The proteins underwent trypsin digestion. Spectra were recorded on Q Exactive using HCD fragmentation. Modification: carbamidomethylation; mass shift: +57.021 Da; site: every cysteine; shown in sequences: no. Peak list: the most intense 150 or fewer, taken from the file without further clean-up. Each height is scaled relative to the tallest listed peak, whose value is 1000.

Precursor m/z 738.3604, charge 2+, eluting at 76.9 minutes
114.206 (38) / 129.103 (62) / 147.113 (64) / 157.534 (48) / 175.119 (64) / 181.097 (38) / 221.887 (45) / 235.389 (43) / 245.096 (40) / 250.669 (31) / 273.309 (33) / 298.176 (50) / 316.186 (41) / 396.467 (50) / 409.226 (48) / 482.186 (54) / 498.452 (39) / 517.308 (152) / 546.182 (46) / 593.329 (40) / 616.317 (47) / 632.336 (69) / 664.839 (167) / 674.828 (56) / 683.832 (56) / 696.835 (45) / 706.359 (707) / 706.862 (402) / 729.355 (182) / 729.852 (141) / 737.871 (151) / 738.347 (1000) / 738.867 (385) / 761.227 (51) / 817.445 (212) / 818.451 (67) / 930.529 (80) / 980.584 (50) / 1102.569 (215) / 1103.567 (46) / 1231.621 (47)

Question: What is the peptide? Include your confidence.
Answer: M[+15.9949]PEGDLGKDIQTR
Assignment confidence: 99%

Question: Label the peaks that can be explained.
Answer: y1 at 175.119, b2-CH4SO at 181.097, b2 at 245.096, y7²⁺ at 409.226, b5-CH4SO at 482.186, y4 at 517.308, b5 at 546.182, y11²⁺ at 616.317, y5 at 632.336, y12²⁺ at 664.839, prec-CH4SO²⁺ at 706.359, prec-CH4SO²⁺+i at 706.862, prec-H2O²⁺ at 729.355, prec-H2O²⁺+i at 729.852, y7 at 817.445, y7+i at 818.451, y8 at 930.529, y10 at 1102.569, y10+i at 1103.567, y11 at 1231.621